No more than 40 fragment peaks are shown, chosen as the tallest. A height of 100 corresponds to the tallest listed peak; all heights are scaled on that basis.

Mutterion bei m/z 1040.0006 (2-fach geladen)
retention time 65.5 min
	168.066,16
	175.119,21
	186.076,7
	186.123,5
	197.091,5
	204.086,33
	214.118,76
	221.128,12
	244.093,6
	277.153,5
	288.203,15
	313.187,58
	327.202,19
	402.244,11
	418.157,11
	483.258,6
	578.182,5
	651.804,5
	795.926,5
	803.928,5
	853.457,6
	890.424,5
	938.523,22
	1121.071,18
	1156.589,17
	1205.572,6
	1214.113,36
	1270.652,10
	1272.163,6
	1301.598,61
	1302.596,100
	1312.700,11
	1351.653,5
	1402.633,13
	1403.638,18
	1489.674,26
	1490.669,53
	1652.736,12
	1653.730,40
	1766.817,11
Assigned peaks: 175.119 is y1 +R; 402.244 is y3 +LN; 1302.596 is y10; 651.804 is y10^2; 1403.638 is y11 +T; 1490.669 is y12 +S; 1653.730 is y13 +Y; 1766.817 is y14 +L; 214.118 is b2 +VN; 313.187 is b3 +V; 197.091 is b2-NH3; 186.123 is a2; 327.202 is NVL internal
Best hit: VNVLYSTPSC[+57.0215]YTYQ[+0.9840]LNR
Confidence in the match: more likely than not, 65%
Runners-up: VNVLYSTPSC[+57.0215]YTYQLN[+0.9840]R (less likely, 25%)
These differ only in where the modification sits.
Organism: Dreissena polymorpha
Measured neutral mass: 2077.987 Da

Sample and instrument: This one is from Dreissena polymorpha. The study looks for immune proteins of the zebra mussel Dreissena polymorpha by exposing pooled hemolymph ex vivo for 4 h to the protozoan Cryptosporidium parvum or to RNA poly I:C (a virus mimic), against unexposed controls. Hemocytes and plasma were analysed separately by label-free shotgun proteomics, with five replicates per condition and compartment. Proteins were cut into peptides with trypsin. The instrument used was Q Exactive HF.